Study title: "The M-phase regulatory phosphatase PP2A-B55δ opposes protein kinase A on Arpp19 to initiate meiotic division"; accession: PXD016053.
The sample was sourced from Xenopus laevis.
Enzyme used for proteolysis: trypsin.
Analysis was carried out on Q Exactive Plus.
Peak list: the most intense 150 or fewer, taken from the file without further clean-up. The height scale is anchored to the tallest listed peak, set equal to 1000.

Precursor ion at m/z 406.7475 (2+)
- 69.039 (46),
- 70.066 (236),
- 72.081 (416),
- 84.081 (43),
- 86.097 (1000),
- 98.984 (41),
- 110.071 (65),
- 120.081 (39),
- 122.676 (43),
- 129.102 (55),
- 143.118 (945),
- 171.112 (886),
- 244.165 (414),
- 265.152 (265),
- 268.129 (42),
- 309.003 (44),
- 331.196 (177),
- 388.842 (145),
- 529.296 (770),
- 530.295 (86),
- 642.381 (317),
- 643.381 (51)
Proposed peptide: AVLPTSPK, almost certain, 98%
Modifications: none; Monoisotopic mass: 811.4804 Da; Precursor error: +0.1 ppm; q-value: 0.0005
Peak identities: y2+ at 244.165 | y3+ at 331.196 | y5+ at 529.296 | y5++ at 265.152 | y6+ at 642.381 | b2+ at 171.112 | y1-H2O+ at 129.102 | a2+ at 143.118 | immonium P at 70.066 | immonium V at 72.081 | immonium K-NH3 at 84.081 | immonium L/I at 86.097 | y5+ isotope at 530.295 | y6+ isotope at 643.381